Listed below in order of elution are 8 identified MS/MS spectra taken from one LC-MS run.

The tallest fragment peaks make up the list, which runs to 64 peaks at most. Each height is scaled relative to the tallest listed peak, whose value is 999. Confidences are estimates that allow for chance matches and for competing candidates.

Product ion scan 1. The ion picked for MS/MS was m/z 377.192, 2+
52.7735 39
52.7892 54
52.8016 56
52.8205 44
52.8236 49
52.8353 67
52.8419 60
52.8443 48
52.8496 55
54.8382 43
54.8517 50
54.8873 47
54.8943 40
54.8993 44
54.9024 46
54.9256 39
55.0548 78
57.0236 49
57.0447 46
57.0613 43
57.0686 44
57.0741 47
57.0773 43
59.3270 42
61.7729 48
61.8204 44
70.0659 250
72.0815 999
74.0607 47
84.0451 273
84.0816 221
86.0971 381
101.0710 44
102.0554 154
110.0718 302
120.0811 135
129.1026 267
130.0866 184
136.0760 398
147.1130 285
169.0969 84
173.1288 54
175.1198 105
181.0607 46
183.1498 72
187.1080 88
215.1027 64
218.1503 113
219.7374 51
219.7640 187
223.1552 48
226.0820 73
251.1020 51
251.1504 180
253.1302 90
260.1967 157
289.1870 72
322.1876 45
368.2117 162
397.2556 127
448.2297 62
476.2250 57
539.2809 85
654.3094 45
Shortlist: {"VDYSAAK": 0.98}
Explained intensity: 39% | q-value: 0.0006 | Observed mass: 752.369 Da | Stretches of unproven order: Y3-S4
Peak annotations: 72.0815 = immonium V, 84.0816 = immonium K-NH3, 129.1026 = y1-H2O, 130.0866 = y1-NH3, 136.0760 = immonium Y, 147.1130 = y1, 187.1080 = a2, 215.1027 = b2, 218.1503 = y2, 289.1870 = y3, 539.2809 = y5, 654.3094 = y6

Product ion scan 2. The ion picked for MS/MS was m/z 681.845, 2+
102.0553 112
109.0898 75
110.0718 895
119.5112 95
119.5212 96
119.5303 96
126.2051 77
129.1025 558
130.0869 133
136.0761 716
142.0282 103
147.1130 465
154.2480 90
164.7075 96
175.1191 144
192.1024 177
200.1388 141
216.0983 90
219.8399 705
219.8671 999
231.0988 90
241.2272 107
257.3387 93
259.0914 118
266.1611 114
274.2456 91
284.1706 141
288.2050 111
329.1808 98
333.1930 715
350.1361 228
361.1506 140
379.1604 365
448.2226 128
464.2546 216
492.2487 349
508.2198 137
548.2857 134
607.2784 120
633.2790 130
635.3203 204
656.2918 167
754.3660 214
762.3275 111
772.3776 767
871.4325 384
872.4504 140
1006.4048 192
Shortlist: {"YTNLVHSTYHK": 0.99}
Explained intensity: 51% | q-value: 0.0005 | Taxon: Drosophila melanogaster | Observed mass: 1361.675 Da | Stretches of unproven order: Y1-N3, T8-Y9
Peak annotations: 110.0718 = immonium H, 129.1025 = y1-H2O, 130.0869 = y1-NH3, 136.0761 = immonium Y, 147.1130 = y1, 216.0983 = int. TN, 266.1611 = y2-H2O, 284.1706 = y2, 329.1808 = int. TNL, 361.1506 = b3-H2O, 379.1604 = b3, 464.2546 = a4, 492.2487 = b4, 548.2857 = y4, 635.3203 = y5, 754.3660 = y6-H2O, 772.3776 = y6, 871.4325 = y7

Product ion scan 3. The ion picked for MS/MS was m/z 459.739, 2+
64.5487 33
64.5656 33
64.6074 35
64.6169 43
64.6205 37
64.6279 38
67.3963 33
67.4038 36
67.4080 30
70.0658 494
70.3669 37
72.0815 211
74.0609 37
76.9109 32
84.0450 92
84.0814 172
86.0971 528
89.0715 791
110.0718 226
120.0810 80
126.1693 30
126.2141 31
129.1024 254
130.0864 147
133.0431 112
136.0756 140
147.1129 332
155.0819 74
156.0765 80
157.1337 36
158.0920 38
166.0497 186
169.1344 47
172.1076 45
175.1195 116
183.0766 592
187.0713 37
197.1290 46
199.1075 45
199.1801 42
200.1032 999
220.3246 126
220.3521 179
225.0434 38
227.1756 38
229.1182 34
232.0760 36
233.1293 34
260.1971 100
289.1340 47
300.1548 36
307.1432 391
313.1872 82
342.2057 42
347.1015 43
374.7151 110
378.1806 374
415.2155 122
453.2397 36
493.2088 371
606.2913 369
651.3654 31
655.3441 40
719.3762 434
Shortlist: {"AQLLDAC(cam)K": 0.99}
Explained intensity: 60% | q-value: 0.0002 | Observed mass: 917.463 Da | Stretches of unproven order: A1-Q2
Peak annotations: 84.0450 = immonium Q-NH3, 84.0814 = immonium K-NH3, 86.0971 = immonium L/I, 129.1024 = y1-H2O, 130.0864 = y1-NH3, 133.0431 = immonium C(cam), 147.1129 = y1, 172.1076 = a2, 183.0766 = b2-NH3, 187.0713 = int. DA, 199.1801 = int. LL-CO, 200.1032 = b2, 227.1756 = int. LL, 229.1182 = int. LD, 232.0760 = int. AC(cam), 289.1340 = y2-H2O, 300.1548 = int. LDA, 307.1432 = y2, 313.1872 = b3, 347.1015 = int. DAC(cam), 378.1806 = y3, 415.2155 = y7-H2O(2+), 493.2088 = y4, 606.2913 = y5, 719.3762 = y6

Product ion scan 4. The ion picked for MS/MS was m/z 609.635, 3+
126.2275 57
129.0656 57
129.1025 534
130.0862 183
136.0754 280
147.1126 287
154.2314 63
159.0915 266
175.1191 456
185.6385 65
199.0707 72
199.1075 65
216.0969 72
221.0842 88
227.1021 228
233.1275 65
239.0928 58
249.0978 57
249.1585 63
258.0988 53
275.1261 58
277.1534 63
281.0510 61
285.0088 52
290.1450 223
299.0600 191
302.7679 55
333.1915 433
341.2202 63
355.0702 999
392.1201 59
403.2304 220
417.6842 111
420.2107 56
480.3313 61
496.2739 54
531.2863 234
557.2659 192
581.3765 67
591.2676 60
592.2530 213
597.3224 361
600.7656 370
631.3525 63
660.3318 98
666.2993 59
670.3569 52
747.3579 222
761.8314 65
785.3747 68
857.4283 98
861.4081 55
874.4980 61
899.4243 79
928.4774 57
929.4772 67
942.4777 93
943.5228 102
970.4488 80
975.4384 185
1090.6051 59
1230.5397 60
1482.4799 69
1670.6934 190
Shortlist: {"KPELEPYANDIHDASK": 0.99}
Explained intensity: 26% | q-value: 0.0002 | Taxon: Drosophila melanogaster | Observed mass: 1825.883 Da | Stretches of unproven order: K1-E5, P6-Y7, D13-S15
Peak annotations: 129.1025 = y1-H2O, 130.0862 = y1-NH3, 136.0754 = immonium Y, 147.1126 = y1, 420.2107 = y4, 557.2659 = y5, 597.3224 = b5, 670.3569 = y6, 785.3747 = y7, 857.4283 = b7, 899.4243 = y8, 928.4774 = b8, 929.4772 = b8 M+1, 970.4488 = y9

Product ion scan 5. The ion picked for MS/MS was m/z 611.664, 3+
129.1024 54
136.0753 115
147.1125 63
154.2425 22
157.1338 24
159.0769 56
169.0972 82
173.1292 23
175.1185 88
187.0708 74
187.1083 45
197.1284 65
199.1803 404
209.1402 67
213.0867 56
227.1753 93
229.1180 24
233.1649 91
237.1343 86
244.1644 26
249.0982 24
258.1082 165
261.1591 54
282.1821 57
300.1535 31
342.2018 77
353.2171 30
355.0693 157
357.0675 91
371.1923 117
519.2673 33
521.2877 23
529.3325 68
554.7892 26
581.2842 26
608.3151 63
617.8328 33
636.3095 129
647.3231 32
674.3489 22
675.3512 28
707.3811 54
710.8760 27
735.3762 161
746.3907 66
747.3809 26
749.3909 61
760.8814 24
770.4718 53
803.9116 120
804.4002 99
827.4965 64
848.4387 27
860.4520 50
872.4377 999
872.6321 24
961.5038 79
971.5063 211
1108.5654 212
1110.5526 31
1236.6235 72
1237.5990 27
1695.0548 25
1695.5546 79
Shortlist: {"ILDAALQHVPQQGWTR": 0.99}
Explained intensity: 60% | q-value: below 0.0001 | Taxon: Drosophila melanogaster | Observed mass: 1831.970 Da | Stretches of unproven order: P10-Q11, G13-T15
Peak annotations: 159.0769 = int. DA-CO, 175.1185 = y1, 187.0708 = int. DA, 197.1284 = int. VP, 199.1803 = a2, 209.1402 = int. HV-CO, 227.1753 = b2, 229.1180 = int. LD, 237.1343 = int. HV, 258.1082 = int. DAA, 300.1535 = int. LDA, 342.2018 = b3, 371.1923 = int. LDAA, 519.2673 = y4, 521.2877 = b10-NH3(2+), 554.7892 = y9(2+), 647.3231 = y5, 675.3512 = y11(2+), 710.8760 = y12(2+), 746.3907 = y13(2+), 803.9116 = y14(2+), 860.4520 = y15(2+), 872.4377 = y7, 971.5063 = y8, 1108.5654 = y9, 1236.6235 = y10

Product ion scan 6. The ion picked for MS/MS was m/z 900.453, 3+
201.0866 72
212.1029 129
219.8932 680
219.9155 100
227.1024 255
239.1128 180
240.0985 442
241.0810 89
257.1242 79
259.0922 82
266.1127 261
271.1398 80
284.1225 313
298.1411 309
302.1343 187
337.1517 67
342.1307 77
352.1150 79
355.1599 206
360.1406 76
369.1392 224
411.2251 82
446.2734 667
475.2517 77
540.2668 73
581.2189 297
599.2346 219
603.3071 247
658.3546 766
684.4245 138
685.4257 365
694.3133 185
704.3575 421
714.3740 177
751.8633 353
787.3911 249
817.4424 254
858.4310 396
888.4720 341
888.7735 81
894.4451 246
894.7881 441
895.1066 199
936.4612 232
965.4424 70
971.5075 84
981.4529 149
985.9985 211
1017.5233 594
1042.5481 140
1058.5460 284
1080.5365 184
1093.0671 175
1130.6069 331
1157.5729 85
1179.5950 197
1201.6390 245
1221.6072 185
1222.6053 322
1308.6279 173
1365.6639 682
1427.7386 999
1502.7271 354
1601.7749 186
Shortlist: {"QQEETLVNGVVHGSYSLAEPDGTIR": 0.90}
Explained intensity: 54% | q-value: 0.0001 | Observed mass: 2698.337 Da | Stretches of unproven order: N8-V10, P20-D21, G22-R25
Peak annotations: 201.0866 = int. AE, 227.1024 = int. EP, 239.1128 = b2-H2O, 240.0985 = b2-NH3, 241.0810 = int. EE-H2O, 257.1242 = b2, 259.0922 = int. EE, 271.1398 = int. VNG, 298.1411 = int. AEP, 342.1307 = int. EPD, 360.1406 = int. EET, 369.1392 = b3-NH3, 411.2251 = int. LAEP, 446.2734 = y4, 599.2346 = b5-NH3, 658.3546 = y6, 751.8633 = y14(2+), 787.3911 = y7, 858.4310 = y8, 894.4451 = prec-H2O(3+), 894.7881 = prec-NH3(3+), 936.4612 = y18(2+), 971.5075 = y9, 981.4529 = b9-H2O, 985.9985 = y19(2+), 1042.5481 = y20(2+), 1058.5460 = y10, 1080.5365 = b10-H2O, 1093.0671 = y21(2+), 1157.5729 = y22(2+), 1179.5950 = b11-H2O, 1221.6072 = y11, 1308.6279 = y12, 1365.6639 = y13, 1502.7271 = y14, 1601.7749 = y15

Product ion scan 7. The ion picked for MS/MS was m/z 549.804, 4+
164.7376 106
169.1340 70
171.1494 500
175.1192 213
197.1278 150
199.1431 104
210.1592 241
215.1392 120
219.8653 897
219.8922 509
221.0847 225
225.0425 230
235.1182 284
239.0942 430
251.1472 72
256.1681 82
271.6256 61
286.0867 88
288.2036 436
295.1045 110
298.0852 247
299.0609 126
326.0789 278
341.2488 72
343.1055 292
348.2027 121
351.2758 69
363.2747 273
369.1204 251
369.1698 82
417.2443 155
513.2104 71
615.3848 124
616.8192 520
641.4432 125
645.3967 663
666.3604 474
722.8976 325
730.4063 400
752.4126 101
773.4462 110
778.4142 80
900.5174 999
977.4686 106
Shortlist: {"LPHLYQLVVRPDNSFEIR": 0.90}
Explained intensity: 23% | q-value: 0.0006 | Observed mass: 2195.187 Da | Stretches of unproven order: L1-H3, L4-Q6, V9-R10, P11-F15
Peak annotations: 175.1192 = y1, 288.2036 = y2, 348.2027 = b3, 417.2443 = y3, 616.8192 = y10(2+), 666.3604 = y11(2+), 722.8976 = y12(2+), 752.4126 = b6, 778.4142 = y13-NH3(2+), 977.4686 = y8

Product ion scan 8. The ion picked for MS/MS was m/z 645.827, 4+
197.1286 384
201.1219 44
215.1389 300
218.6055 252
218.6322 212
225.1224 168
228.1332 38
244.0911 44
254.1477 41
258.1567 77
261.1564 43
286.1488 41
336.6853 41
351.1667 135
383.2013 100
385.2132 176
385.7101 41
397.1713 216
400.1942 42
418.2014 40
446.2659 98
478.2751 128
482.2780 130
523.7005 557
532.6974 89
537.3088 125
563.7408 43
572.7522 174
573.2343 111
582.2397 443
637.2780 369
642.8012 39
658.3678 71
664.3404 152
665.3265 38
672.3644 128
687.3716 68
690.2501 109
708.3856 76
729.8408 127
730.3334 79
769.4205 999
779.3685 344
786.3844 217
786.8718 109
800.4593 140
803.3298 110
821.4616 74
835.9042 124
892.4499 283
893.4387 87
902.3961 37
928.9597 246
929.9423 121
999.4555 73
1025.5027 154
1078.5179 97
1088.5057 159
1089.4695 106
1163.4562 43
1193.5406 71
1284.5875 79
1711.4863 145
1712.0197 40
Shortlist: {"ELGDLPVWVIGHAGHDDPPEASIR": 0.90}
Explained intensity: 35% | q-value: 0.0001 | Taxon: Drosophila melanogaster | Observed mass: 2579.279 Da | Stretches of unproven order: E1-V7, G11-A13, G14-H15, P19-E20, A21-R24
Peak annotations: 215.1389 = a2, 225.1224 = b2-H2O, 336.6853 = y6(2+), 385.2132 = y7(2+), 397.1713 = b4-H2O, 446.2659 = y4, 672.3644 = y6, 729.8408 = y14(2+), 769.4205 = y7, 786.3844 = y15(2+), 835.9042 = y16(2+), 892.4499 = b8-H2O, 928.9597 = y17(2+), 999.4555 = y9, 1193.5406 = y11
Likely also present: HINLPTYGEIIQNAINK, charge 3, m/z 646.69; its peaks: 261.1564 = y2, 478.2751 = b4, 687.3716 = y6, 800.4593 = y7, 1025.5027 = b9

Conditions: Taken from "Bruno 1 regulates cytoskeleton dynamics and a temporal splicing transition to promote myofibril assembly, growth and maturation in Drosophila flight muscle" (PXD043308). The sample derives from Drosophila melanogaster. The study examines how the CELF family RNA-binding protein Bruno 1 (Bru1) controls myofibril assembly, growth and maturation and a developmental splicing transition in Drosophila indirect flight muscle. Whole-proteome label-free mass spectrometry compared control (w1118) and bru1 mutant (bru1M2) flight muscle at 72 h after puparium formation and in 1-day adults, with 4 biological replicates per genotype, alongside mRNA-Seq. Sample conditions: material: flight muscle. enzyme=trypsin. Tandem mass spectra were obtained on Q Exactive HF by means of HCD fragmentation.